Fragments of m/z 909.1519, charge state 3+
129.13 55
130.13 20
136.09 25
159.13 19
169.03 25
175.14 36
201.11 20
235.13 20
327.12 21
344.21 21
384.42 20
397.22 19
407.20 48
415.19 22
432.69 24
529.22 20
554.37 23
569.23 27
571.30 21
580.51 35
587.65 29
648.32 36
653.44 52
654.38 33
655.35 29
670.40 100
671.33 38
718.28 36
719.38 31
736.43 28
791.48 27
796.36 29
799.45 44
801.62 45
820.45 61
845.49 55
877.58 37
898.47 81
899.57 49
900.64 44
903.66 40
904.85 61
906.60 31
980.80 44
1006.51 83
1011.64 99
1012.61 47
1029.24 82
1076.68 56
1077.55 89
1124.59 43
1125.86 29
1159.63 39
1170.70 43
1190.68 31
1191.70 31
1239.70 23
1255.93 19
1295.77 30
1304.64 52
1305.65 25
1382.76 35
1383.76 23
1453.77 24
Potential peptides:
  QSQKVVPPPDPVASGNIIVTETSYAK, near certain, 99%
Precursor mass error: +0.2 ppm
Share of listed intensity explained: 44%
Backbone bonds with an ion: 16 of 25
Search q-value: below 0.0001
Residues the ladder does not order: Q1-S2, K4-V5, P9-D10, G15-N16, T20-E21, T22-K26
Matched peaks: 670.40: b6; 1011.64: y9; 898.47: y8; 1076.68: b10; 129.13: y1-H2O; 653.44: b6-NH3; 899.57: y8 iso1; 1012.61: y9 iso1; 801.62: b16^2+; 799.45: y7; 1124.59: y10; 671.33: b6 iso1; 1382.76: y13; 1191.70: y23^2+; 1295.77: y12; 587.65: b11^2+; 569.23: y5; 136.09: imm(Y); 432.69: b8^2+; 1453.77: y14; 554.37: b5-NH3; 1383.76: y13 iso1; 571.30: b5; 344.21: b3; 201.11: y2-NH3; 384.42: b7^2+; 1255.93: y24^2+

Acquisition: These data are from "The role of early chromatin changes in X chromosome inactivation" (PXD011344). The sample material stems from Mus musculus. Digestion: trypsin. Fragment spectra were generated by HCD and measured on Orbitrap Fusion. The fragment scans are low resolution (about ±0.5 m/z).